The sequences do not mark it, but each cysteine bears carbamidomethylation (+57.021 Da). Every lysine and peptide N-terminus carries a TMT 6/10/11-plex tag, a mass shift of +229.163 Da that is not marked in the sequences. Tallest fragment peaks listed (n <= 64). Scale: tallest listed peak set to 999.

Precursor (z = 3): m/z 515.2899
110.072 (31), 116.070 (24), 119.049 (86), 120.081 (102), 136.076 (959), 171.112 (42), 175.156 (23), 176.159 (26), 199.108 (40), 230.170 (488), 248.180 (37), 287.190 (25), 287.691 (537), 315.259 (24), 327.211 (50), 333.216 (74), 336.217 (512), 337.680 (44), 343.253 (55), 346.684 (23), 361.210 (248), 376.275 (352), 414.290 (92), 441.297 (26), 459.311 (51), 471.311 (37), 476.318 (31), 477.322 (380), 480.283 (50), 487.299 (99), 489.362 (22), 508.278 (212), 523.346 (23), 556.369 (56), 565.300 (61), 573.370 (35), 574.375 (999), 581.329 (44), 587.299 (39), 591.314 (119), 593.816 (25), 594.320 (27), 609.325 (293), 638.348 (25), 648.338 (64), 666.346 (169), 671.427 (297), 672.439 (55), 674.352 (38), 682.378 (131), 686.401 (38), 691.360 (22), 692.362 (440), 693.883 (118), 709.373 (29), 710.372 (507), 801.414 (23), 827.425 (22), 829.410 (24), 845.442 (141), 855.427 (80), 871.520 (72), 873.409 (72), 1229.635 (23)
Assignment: MFTTYPPTK
Probability correct: 99%
Next best: none
Mods: only the fixed ones
Theoretical neutral mass: 1542.8522 Da
Precursor mass error: -2.8 ppm
Explained intensity: 79%
Backbone bonds with an ion: 8 of 8
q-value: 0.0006
Peak labels: 376.275 y1+, 477.322 y2+, 574.375 y3+, 287.691 y3++, 671.427 y4+, 336.217 y4++, 361.210 b1+, 508.278 b2+, 609.325 b3+, 710.372 b4+, 459.311 y2-H2O+, 556.369 y3-H2O+, 327.211 y4-H2O++, 591.314 b3-H2O+, 692.362 b4-H2O+, 855.427 b5-H2O+, 333.216 a1+, 480.283 a2+, 581.329 a3+, 682.378 a4+, 171.112 internal PT-CO, 199.108 internal PT, 120.081 imm. F, 136.076 imm. Y, 230.170 intact tag

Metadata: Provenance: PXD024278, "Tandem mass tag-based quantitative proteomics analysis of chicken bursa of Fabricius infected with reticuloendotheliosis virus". Sample source (organism): Gallus gallus. The sample: strain: specific-pathogen-free chicken; material: bursa of Fabricius; fraction: 5. Proteins were proteolysed with trypsin. Instrument = Q Exactive Plus; fragmentation = HCD.